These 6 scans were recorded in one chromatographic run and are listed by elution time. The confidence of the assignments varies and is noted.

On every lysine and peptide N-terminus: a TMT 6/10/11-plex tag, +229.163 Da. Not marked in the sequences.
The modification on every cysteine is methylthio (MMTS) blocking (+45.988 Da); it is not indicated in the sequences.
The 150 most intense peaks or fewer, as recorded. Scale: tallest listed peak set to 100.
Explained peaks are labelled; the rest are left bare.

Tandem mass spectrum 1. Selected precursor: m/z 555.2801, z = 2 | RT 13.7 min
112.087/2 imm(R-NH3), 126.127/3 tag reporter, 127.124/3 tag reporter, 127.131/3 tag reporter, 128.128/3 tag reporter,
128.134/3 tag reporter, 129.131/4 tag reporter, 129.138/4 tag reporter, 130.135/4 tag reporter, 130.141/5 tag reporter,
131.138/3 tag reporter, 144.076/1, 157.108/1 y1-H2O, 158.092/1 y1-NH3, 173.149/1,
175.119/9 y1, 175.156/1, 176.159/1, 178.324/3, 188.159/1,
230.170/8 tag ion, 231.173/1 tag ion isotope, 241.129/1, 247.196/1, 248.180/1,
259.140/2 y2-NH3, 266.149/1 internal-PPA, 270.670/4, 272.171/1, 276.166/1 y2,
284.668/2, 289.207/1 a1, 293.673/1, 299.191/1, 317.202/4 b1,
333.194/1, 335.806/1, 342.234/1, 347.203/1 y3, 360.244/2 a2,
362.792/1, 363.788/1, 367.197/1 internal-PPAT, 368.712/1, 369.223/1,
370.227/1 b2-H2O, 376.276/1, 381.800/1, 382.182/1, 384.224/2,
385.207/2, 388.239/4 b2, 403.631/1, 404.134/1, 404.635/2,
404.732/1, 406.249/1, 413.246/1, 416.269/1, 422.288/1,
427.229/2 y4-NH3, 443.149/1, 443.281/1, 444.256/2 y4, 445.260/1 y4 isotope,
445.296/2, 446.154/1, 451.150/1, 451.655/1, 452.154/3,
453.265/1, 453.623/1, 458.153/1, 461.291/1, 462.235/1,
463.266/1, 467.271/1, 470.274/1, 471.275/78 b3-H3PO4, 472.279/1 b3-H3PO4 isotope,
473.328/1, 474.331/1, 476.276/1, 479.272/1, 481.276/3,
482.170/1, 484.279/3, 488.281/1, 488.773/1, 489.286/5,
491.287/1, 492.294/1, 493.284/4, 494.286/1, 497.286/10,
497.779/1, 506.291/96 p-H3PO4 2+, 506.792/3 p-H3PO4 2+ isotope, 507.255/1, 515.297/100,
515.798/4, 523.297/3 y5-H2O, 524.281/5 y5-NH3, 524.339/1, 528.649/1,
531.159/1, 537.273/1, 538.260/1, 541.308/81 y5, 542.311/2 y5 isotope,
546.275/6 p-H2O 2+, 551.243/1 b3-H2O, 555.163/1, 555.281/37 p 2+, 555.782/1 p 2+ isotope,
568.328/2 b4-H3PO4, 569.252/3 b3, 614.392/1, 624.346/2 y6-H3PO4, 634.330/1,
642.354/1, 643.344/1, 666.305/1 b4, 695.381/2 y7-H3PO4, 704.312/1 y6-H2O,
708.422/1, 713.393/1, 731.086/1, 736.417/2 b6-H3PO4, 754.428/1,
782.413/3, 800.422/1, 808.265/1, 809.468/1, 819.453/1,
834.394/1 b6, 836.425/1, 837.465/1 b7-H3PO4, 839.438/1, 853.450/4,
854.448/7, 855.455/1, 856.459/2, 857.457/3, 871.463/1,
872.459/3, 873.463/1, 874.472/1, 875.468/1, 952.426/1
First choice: SAT[+79.9663]PPATR
Confidence in the match: 99%
Modifications: phosphorylation on T3 | Precursor mass error: -2.2 ppm | Protein: Serine/arginine repetitive matrix protein 2 (Srrm2, Q8BTI8) | Observed mass: 1108.546 Da | Stretches of unproven order: none

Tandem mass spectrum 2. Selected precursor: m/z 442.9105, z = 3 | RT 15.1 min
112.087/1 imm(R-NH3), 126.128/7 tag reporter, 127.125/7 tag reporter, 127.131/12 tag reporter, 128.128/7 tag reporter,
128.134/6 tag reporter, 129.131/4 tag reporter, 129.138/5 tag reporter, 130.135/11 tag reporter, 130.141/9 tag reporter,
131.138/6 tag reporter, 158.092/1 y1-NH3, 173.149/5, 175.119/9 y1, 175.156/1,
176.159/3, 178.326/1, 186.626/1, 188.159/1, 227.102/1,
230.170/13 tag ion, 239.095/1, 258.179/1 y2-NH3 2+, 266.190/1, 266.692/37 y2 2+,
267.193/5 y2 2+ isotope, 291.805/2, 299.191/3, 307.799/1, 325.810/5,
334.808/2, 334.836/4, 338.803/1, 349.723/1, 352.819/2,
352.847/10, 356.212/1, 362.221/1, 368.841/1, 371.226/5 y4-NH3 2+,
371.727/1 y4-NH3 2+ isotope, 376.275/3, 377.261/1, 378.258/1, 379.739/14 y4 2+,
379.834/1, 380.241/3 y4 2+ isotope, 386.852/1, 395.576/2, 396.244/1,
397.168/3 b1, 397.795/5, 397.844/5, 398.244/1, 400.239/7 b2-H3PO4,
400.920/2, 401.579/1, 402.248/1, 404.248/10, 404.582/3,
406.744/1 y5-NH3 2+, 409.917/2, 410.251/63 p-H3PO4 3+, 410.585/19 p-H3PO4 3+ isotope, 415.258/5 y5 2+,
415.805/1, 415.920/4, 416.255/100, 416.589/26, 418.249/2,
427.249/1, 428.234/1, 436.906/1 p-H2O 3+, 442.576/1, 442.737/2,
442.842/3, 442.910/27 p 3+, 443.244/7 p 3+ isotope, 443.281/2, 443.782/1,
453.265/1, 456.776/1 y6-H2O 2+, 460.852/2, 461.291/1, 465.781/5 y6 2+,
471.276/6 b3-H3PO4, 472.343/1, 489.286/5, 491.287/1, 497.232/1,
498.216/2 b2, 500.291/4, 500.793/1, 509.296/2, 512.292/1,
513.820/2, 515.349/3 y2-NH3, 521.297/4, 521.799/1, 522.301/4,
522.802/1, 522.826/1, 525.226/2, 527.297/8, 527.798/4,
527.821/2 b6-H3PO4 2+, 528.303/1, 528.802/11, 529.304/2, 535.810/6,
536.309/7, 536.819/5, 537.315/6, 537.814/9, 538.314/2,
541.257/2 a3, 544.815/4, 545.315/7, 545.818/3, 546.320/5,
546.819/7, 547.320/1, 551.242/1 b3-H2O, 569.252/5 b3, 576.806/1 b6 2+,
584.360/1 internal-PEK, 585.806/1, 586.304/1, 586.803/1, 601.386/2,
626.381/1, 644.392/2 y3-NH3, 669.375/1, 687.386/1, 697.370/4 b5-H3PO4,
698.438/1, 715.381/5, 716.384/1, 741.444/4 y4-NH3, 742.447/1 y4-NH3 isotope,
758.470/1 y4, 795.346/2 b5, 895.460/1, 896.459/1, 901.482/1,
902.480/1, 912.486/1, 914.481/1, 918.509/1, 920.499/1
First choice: S[+79.9663]TAPEKR
Confidence in the match: 99%
Modifications: phosphorylation on S1 | Precursor mass error: -1.0 ppm | Protein: Transcription elongation factor, mitochondrial (Tefm, Q5SSK3) | Observed mass: 1325.710 Da | Stretches of unproven order: P4-E5

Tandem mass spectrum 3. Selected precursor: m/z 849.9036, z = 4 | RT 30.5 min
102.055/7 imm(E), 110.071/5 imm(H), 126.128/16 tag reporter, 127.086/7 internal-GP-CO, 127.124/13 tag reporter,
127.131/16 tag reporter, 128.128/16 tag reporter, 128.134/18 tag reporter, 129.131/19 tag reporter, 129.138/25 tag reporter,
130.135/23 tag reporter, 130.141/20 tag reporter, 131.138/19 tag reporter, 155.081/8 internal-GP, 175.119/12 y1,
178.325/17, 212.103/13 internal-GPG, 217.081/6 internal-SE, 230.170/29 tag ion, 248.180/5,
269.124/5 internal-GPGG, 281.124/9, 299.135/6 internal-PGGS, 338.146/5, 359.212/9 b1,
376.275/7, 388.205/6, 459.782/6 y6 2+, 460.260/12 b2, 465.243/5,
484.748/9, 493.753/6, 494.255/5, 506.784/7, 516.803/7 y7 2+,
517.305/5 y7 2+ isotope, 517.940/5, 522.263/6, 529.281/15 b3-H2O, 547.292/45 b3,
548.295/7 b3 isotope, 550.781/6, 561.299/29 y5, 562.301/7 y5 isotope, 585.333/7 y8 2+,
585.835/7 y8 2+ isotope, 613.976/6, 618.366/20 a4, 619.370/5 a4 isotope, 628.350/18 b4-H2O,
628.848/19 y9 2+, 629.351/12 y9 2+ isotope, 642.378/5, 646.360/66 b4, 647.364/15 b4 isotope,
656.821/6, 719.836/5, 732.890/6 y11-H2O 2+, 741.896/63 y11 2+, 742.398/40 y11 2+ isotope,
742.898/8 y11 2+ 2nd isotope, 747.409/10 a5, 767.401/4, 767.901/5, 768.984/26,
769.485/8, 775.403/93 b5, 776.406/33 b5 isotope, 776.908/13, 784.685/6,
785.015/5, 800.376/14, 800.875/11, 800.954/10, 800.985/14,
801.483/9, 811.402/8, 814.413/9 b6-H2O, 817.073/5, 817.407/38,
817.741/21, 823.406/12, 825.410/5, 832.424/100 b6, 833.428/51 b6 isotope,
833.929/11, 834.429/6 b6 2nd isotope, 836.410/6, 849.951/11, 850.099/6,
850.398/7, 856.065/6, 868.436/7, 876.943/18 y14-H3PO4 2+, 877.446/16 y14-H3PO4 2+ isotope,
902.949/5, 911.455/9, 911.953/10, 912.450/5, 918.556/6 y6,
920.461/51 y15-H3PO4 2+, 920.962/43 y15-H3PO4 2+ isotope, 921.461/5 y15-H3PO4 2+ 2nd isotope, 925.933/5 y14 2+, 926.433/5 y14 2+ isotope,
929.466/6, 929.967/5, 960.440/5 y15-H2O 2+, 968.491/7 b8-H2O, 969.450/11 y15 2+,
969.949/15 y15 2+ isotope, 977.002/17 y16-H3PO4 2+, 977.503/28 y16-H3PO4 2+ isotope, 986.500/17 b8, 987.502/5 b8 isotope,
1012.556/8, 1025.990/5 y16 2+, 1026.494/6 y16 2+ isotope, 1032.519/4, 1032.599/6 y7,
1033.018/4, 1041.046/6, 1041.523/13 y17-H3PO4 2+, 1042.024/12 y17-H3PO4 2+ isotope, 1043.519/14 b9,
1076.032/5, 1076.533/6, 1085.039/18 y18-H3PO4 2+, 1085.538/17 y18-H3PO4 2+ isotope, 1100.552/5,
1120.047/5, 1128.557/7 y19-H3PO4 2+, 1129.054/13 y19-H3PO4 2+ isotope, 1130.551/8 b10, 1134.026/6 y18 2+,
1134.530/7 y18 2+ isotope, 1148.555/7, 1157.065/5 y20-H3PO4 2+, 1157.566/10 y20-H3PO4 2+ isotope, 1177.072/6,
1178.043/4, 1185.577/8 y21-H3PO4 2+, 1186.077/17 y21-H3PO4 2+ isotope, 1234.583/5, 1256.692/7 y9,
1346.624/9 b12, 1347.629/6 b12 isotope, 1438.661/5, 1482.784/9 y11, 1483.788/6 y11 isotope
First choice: ETSVEGPGGSSELSSNS[+79.9663]PESHNKPTTSR
Confidence in the match: 85%
Competing matches: ETSVEGPGGSSELSS[+79.9663]NSPESHNKPTTSR 10%
These differ only in where the modification sits.
Modifications: phosphorylation on S17 | Precursor mass error: -0.9 ppm | Protein: DNA repair protein complementing XP-C cells homolog (Xpc, P51612) | Observed mass: 3395.585 Da | Stretches of unproven order: P7-G8, S11-E12, S15-S17, P18-E19, P24-S27

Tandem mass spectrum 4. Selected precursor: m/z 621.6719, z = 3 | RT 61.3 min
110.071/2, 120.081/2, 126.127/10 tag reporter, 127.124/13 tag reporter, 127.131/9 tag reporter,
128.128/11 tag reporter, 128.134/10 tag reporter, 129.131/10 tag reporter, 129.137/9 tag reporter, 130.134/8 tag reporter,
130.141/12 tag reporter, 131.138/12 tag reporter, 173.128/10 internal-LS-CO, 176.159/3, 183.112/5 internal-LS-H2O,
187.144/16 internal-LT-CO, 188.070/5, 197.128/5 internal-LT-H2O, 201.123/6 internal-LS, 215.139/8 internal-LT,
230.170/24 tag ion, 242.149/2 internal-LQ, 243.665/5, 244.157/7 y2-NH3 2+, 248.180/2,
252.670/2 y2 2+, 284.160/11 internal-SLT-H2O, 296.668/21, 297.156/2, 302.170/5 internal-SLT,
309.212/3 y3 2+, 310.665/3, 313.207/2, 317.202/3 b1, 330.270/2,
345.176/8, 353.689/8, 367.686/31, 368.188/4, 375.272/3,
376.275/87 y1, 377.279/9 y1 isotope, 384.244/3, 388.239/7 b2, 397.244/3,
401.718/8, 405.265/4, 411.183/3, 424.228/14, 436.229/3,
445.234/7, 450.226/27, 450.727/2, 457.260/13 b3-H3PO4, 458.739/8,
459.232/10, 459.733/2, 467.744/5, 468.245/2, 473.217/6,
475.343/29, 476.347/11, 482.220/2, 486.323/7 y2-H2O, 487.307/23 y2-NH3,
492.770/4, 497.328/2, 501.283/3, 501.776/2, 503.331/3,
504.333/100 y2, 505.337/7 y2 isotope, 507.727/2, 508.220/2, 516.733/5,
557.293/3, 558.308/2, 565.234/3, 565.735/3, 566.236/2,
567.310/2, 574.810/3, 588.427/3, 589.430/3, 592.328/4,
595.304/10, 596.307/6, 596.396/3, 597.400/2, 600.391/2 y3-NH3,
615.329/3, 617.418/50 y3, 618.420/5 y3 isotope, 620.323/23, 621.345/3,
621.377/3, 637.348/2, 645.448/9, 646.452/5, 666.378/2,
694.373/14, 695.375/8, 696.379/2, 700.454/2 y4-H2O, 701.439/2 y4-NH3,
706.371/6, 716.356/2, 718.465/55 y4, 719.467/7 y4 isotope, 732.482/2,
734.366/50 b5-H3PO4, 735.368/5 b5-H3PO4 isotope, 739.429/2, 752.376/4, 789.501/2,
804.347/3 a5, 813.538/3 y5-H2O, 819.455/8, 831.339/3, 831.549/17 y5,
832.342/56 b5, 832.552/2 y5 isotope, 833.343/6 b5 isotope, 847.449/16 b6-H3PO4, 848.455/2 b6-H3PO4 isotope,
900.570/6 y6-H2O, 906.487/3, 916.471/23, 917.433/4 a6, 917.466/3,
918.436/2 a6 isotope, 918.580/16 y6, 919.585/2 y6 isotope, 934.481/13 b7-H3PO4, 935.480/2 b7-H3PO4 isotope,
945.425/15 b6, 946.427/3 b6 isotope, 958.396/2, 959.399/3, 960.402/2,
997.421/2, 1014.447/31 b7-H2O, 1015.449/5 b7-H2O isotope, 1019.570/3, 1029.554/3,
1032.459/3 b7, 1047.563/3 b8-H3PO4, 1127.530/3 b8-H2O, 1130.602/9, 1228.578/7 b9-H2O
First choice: SAS[+79.9663]YNLSLTLQK
Confidence in the match: 99%
Modifications: phosphorylation on S3 | Precursor mass error: -0.9 ppm | Protein: LIM domain-binding protein 3 (Ldb3, Q9JKS4) | Observed mass: 1861.994 Da | Stretches of unproven order: S3-N5

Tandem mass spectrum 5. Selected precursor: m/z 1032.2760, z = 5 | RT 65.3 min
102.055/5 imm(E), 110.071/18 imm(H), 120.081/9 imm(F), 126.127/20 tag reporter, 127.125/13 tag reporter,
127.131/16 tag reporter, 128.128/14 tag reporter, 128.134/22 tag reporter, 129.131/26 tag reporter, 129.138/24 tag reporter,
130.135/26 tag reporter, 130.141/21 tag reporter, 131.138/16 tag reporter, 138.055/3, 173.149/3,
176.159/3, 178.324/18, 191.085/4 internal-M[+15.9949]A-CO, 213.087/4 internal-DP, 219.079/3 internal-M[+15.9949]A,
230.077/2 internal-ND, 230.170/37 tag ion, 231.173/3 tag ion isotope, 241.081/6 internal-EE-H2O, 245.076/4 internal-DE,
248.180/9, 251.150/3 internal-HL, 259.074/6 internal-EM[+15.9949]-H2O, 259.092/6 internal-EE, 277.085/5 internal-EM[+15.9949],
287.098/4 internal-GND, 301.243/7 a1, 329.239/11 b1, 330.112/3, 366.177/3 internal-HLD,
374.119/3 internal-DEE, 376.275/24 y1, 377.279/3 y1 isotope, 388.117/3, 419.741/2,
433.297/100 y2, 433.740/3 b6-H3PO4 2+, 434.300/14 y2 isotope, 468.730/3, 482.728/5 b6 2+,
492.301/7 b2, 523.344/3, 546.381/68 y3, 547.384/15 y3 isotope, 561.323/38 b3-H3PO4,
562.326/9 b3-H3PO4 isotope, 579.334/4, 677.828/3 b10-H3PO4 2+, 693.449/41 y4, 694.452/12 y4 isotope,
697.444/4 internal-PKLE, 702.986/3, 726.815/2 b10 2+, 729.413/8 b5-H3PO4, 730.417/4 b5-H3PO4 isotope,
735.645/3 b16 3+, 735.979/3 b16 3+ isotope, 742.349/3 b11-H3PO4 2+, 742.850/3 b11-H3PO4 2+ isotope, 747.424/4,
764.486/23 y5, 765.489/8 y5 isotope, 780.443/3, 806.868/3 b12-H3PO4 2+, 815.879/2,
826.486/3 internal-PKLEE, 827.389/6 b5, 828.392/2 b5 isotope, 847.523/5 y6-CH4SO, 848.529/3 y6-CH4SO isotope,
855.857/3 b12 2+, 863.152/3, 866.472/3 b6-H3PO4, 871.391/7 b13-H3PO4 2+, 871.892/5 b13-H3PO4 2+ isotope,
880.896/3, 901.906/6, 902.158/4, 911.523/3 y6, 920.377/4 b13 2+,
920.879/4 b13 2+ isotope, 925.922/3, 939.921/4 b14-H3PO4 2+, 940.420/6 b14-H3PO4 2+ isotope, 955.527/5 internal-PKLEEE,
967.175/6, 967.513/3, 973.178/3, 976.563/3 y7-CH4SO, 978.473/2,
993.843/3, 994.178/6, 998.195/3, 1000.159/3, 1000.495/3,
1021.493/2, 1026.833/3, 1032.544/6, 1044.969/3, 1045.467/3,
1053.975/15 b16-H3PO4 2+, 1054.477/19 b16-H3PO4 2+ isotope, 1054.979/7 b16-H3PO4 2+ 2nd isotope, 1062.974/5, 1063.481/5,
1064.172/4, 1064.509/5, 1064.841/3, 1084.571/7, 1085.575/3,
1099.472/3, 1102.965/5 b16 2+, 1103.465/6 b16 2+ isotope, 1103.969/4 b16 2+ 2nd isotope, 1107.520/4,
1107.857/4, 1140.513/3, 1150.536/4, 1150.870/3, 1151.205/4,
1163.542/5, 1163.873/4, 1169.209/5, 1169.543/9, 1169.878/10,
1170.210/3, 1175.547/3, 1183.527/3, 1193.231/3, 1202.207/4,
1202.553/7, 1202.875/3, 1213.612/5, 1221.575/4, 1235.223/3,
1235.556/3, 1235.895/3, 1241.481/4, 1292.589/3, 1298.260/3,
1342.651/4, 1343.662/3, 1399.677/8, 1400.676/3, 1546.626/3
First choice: VYS[+79.9663]PAHTEEEEEEHLDPKLEEEEEEGVGNDEEM[+15.9949]AFLGK
Confidence in the match: 90%
Modifications: phosphorylation on S3 and oxidation on M33 | Precursor mass error: -0.6 ppm | Protein: AT-rich interactive domain-containing protein 1A (Arid1a, A2BH40) | Observed mass: 5156.344 Da | Stretches of unproven order: S3-A5, T7-E10, H14-D16, P17-E32

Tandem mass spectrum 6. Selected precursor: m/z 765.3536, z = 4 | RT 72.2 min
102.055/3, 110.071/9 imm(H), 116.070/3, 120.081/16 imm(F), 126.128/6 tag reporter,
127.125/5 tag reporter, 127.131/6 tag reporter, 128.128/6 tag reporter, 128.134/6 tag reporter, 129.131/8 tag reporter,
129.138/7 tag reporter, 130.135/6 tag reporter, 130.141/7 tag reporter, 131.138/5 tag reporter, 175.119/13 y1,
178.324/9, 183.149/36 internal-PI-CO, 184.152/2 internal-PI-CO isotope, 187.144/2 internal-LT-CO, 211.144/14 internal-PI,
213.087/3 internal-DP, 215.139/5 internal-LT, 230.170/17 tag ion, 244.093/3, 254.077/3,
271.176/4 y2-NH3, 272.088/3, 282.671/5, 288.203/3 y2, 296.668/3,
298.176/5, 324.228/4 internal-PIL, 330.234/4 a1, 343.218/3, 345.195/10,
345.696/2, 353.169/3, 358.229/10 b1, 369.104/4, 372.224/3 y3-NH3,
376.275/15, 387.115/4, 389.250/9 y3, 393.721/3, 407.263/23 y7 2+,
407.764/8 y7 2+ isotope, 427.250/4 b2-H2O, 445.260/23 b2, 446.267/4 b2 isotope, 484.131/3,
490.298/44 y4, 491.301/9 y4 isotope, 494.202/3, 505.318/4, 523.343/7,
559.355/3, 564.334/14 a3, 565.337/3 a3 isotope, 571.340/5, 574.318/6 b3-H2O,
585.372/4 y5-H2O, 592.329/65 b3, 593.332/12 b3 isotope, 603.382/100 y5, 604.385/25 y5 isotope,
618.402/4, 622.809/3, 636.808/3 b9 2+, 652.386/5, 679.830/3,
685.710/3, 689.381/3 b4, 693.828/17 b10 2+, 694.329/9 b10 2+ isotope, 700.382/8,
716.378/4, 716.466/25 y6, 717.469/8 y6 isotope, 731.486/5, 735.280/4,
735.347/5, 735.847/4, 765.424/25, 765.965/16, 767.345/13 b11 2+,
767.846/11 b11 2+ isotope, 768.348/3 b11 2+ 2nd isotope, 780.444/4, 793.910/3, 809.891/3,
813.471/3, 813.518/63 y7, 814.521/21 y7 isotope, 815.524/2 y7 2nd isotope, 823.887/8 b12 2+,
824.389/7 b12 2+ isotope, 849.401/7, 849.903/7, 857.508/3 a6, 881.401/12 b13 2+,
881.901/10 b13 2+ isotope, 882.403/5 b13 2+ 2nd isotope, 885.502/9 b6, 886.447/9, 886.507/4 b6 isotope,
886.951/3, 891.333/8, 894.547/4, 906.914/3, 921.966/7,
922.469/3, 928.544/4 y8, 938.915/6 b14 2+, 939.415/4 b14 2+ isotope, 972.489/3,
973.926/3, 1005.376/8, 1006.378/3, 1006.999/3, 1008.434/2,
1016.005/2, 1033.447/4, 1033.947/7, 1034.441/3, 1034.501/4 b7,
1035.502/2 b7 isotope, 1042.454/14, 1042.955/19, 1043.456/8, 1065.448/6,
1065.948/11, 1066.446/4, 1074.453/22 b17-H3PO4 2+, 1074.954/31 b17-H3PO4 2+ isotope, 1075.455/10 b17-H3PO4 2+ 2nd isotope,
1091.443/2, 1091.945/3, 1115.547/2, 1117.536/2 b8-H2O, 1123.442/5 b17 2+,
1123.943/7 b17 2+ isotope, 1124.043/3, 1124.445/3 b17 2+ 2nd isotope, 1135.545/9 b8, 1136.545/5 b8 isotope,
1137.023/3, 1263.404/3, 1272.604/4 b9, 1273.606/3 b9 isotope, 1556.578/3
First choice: QSFPPVCTHNM[+15.9949]LDDS[+79.9663]SDPILTTIR
Confidence in the match: 55%
Competing matches: QSFPPVCTHNM[+15.9949]LDDSS[+79.9663]DPILTTIR 40%
These differ only in where the modification sits.
Protein: Glycogen [starch] synthase, muscle (Gys1, Q9Z1E4) | Observed mass: 3057.385 Da

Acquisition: In terms of species, the sample is from Mus musculus. The sample: strain: C57BL/6J; material: quadriceps muscle; extract: TiO2 phosphopeptide enrichment (acetyl-lysine flow-through); sex: female; mixed groups: young, aged, aged + Corylin, pooled reference. enzyme=trypsin. Instrument of acquisition: Orbitrap Fusion Lumos.